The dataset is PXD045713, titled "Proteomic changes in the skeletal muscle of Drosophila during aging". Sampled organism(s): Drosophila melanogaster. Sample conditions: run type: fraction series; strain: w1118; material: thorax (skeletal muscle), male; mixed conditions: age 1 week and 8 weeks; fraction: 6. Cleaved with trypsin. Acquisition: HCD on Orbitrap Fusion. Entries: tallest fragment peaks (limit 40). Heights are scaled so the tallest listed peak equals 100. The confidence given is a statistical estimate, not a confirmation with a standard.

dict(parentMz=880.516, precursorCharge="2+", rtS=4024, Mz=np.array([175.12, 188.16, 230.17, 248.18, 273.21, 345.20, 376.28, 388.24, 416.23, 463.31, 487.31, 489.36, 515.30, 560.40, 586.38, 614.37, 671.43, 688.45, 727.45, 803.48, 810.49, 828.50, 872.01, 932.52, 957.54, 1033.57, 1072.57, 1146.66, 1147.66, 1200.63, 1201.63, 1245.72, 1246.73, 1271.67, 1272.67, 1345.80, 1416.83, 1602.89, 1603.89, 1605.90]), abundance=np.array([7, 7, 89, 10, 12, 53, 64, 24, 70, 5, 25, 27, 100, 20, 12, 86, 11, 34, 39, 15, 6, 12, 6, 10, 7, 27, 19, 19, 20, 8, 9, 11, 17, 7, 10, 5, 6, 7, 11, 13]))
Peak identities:
376.28 → y1 +K[TMT6plex]
489.36 → y2 +L
560.40 → y3 +A
688.45 → y4 +Q
803.48 → y5 +D
932.52 → y6 +E
1033.57 → y7 +T
1146.66 → y8 +I
1245.72 → y9 +V
345.20 → b1 +[TMT6plex]-D
416.23 → b2 +A
515.30 → b3 +V
614.37 → b4 +V
727.45 → b5 +I
828.50 → b6 +T
957.54 → b7 +E
1072.57 → b8 +D
1200.63 → b9 +Q
1271.67 → b10 +A
671.43 → y4-NH3
810.49 → b6-H2O
388.24 → a2
487.31 → a3
586.38 → a4
230.17 → intact tag
1147.66 → y8 M+1
1201.63 → b9 M+1
1246.73 → y9 M+1
1272.67 → b10 M+1
Top hit: [TMT6plex]-DAVVITEDQALK[TMT6plex]
Chance of being right: 0.99
Runners-up: none
Modified residues: a TMT 6/10/11-plex tag on the N-terminus and a TMT 6/10/11-plex tag on K12
Formula: C72[13C]8H136N16[15N]2O25
Theoretical neutral mass: 1759.0133 Da
Explained intensity: 91%
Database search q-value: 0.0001
Protein match: Transmembrane protein 126 (Tmem126, Q9VLM7)
Residues: 14-25
Precursor neutral mass: 1759.017 Da